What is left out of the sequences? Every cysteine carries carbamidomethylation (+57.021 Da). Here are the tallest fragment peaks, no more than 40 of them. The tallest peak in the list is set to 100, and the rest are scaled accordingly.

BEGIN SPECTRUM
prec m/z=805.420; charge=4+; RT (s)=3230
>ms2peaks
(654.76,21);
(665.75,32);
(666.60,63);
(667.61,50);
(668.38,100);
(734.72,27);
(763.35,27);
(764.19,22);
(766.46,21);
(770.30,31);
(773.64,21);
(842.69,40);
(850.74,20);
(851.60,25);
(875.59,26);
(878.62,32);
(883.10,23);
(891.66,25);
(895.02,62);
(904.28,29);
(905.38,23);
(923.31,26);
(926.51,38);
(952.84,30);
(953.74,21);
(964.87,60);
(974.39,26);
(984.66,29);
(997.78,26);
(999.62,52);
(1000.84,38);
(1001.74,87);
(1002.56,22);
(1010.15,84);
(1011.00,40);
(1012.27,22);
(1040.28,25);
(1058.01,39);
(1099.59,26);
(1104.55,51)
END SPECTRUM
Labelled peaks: b14++ at 668.38, y19++ at 999.62, y10+ at 1104.55, b17++ at 842.69, b21++ at 1058.01, y16++ at 878.62, b20++ at 984.66, y21++ at 1099.59, b18-H2O++ at 883.10
ID: VGAVDADKHQSLGGQYGVQGFPTIKIFGSNK
Assignment confidence: strong, 90%
PTMs: none
Molecular formula: C144H224N40O44
Theoretical neutral mass: 3217.6520 Da
Intensity explained: 27%
Protein match: Protein disulfide-isomerase A6 (PDIA6, A6QNL5)
Organism: Bos taurus

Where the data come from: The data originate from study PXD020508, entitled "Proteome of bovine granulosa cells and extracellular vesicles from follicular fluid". Species: Bos taurus. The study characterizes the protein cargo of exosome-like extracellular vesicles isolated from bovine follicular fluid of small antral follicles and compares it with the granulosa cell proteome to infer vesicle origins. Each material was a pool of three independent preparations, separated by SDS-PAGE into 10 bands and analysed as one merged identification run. Experimental condition: material: granulosa cells; setting: small antral follicles 3-6 mm; extract: SDS-PAGE 10 bands, in-gel trypsin digest. The proteins had been digested by trypsin. Acquisition instrument: LTQ Orbitrap Velos. Fragments were measured at unit resolution, so match them within 0.5 m/z.